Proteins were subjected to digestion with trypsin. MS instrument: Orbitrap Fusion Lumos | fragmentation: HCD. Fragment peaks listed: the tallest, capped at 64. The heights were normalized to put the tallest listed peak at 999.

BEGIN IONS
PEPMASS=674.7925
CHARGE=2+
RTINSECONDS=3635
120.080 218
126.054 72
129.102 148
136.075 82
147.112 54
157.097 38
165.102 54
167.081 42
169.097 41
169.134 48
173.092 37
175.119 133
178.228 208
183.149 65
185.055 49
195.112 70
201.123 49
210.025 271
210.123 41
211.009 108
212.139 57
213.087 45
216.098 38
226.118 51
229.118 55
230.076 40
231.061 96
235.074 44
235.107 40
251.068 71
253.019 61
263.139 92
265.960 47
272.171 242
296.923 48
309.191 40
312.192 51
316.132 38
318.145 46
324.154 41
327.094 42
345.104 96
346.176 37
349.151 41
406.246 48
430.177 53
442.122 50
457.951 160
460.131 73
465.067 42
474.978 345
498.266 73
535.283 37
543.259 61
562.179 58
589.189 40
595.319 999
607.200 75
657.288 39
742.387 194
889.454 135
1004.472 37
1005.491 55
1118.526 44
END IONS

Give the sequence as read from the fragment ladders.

The precursor's neutral mass is 1347.570 Da, given m/z 674.7925 and charge 2+.

y-ion ladder, read starting at the C-terminus, from H2O plus a proton (19.018):
y1 175.119: +156.101 = R
y2 272.171: +97.052 = P
y4 498.266: +226.095 = a mass that would fit E + P
y5 595.319: +97.053 = P
y6 742.387: +147.068 = F
y7 889.454: +147.067 = F
y ion 1118.526: +229.072 = a mass that would fit D + N
Taking the last y ion from MH+ leaves 230.05 = maybe D + D

b series, reading in from the N-terminus, initial value a proton (1.007):
b2 231.061: +230.054 = maybe D + D
b ion 345.104: +114.043 = maybe N, or G + G
b ion 460.131: +115.027 = D
b ion 607.200: +147.069 = F

From these steps alone: {230.054}{114.043}DFFP{226.095}PR.

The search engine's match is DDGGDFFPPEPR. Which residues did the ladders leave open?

DD weighs 230.054, for the gap of 230.054.
GG weighs 114.043, for the gap of 114.043.
PE weighs 226.095, for the gap of 226.095.
Calculated mass 1347.573 Da; observed 1347.570 Da.

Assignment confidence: confident
Labelled peaks: 120.080 (imm F), 175.119 (y(1)), 195.112 (internal PP), 230.076 (internal DGG), 231.061 (b(2)), 272.171 (y(2)), 324.154 (internal PPE), 327.094 (b(4)-H2O), 345.104 (b(4)), 442.122 (b(5)-H2O), 460.131 (b(5)), 498.266 (y(4)), 589.189 (b(6)-H2O), 595.319 (y(5)), 607.200 (b(6)), 742.387 (y(6)), 889.454 (y(7)), 1118.526 (y(10))